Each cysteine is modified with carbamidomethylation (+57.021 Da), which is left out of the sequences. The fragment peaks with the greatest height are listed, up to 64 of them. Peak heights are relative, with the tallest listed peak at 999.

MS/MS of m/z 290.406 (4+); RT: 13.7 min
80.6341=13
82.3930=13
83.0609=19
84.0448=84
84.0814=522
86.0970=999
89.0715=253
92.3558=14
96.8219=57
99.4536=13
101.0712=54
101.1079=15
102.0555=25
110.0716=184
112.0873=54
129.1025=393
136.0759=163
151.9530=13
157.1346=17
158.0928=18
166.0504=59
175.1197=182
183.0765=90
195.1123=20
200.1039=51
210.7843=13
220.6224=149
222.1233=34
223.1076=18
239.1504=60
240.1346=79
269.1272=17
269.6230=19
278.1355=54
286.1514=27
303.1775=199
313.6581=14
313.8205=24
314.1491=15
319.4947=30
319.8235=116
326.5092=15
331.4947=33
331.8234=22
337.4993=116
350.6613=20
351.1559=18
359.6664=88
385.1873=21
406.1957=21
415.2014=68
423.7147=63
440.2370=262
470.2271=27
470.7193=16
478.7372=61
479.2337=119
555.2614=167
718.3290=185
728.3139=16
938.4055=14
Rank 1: LAQKYDHQR
Estimated confidence: almost certain, 99%
Lower-ranked matches: nothing close
Molecular formula: C50H79N17O15; Calculated mass: 1157.5942 Da; Cleavages seen: 6 of 8; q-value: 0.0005; Observed mass: 1157.595 Da
Peak assignments: {"86.0970": "immonium L/I", "84.0814": "immonium K-NH3", "440.2370": "y3", "303.1775": "y2", "718.3290": "y5", "110.0716": "immonium H", "175.1197": "y1", "555.2614": "y4", "136.0759": "immonium Y", "220.6224": "y3 2+", "479.2337": "y7-NH3 2+", "359.6664": "y5 2+", "84.0448": "immonium Q-NH3", "415.2014": "y6-NH3 2+", "423.7147": "y6 2+", "478.7372": "y7-H2O 2+", "278.1355": "y4 2+", "112.0873": "immonium R-NH3", "101.0712": "immonium Q", "200.1039": "internal AQ", "286.1514": "b7 3+", "350.6613": "y5-H2O 2+", "269.6230": "y4-NH3 2+", "351.1559": "y5-NH3 2+", "158.0928": "y1-NH3", "157.1346": "a2", "269.1272": "y4-H2O 2+", "101.1079": "immonium K"}

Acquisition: The sample was taken from Homo sapiens. Sample conditions: material: prostate tissue; clinical group: benign prostatic hyperplasia. Protease: trypsin. Spectra were recorded on Q Exactive using HCD fragmentation.